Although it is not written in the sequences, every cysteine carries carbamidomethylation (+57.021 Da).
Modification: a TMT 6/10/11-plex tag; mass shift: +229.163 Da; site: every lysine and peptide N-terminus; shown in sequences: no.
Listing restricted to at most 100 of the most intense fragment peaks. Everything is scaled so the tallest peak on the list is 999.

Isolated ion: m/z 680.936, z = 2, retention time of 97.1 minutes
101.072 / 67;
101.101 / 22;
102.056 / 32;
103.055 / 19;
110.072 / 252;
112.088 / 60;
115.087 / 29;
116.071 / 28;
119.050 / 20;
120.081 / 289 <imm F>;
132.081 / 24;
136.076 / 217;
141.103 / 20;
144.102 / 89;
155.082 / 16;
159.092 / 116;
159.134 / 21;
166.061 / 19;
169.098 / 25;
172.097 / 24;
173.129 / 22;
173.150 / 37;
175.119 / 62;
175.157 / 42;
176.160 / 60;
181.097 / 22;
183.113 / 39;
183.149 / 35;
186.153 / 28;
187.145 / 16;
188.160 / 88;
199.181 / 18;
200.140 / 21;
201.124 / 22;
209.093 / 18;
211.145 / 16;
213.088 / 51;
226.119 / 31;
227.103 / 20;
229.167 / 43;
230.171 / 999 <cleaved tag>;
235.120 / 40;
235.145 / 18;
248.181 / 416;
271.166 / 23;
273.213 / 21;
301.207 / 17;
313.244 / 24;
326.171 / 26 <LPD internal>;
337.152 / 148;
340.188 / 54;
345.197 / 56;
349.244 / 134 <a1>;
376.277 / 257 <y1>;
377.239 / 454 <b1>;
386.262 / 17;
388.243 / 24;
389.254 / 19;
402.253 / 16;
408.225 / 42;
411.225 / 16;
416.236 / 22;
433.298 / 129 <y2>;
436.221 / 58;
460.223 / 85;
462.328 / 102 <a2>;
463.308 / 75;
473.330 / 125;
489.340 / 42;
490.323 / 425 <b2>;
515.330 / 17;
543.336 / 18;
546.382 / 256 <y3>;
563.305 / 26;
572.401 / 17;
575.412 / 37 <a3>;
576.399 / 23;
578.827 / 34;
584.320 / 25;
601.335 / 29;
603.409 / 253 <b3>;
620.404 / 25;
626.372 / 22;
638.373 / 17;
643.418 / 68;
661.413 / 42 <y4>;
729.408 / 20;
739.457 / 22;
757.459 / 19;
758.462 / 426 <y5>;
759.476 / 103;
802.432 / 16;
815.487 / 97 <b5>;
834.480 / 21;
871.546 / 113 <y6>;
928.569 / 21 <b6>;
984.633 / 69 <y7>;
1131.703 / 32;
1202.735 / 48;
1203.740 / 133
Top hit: FILPDLGK [99%]
Elemental formula: C60[13C]8H111N11[15N]2O15 | Share of listed intensity explained: 52% | Cleavages seen: 7 of 7 | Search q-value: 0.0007 | Neutral mass: 1359.857 Da | Cleavage: one end was not made by the enzyme

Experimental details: The material is from Bos taurus. Naturally occurring bovine mastitis was studied by quantifying milk and serum proteome changes in healthy cows, cows with subclinical mastitis and cows with clinical mastitis. Samples from individual cows were TMT sixplex labelled together with a pooled internal standard and analysed by shotgun LC-MS/MS; these runs are the serum sets. Conditions of this sample: material: serum. Proteolytic enzyme: trypsin. Measured on Q Exactive.